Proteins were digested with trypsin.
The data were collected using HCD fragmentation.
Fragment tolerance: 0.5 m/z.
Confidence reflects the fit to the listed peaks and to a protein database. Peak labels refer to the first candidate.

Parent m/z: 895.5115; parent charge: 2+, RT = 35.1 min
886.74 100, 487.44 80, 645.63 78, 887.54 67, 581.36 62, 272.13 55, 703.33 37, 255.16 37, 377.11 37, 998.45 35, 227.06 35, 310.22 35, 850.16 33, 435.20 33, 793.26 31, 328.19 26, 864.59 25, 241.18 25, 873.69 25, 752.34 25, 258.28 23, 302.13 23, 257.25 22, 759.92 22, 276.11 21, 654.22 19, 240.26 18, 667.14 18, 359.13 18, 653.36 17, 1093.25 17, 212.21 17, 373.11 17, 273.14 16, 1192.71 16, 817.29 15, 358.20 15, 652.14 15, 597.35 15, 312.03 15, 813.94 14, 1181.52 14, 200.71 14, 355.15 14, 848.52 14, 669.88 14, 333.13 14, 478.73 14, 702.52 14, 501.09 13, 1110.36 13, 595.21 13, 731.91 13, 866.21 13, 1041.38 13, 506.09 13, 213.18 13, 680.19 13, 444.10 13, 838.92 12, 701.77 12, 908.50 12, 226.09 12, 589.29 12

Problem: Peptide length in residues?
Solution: A total of 15 residues.

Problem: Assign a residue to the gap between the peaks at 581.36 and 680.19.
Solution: Observed difference: 98.83. Matching residue: valine (V). Residue mass: 99.07.

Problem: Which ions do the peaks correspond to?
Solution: precursor-H2O²⁺ = 886.74; y8²⁺ = 487.44; y5 = 581.36; y2 = 272.13; b2 = 227.06; b3-H2O = 310.22; b3 = 328.19; b7 = 817.29; b9 = 1110.36; y12²⁺ = 731.91; y6 = 680.19; y14²⁺ = 838.92

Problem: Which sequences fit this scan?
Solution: ILTIC(+57.02)SEHRVPIVPR
Probability correct: 0.99
Also possible: none

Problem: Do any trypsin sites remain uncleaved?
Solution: The missed-cleavage count is 1, with no cut after R9.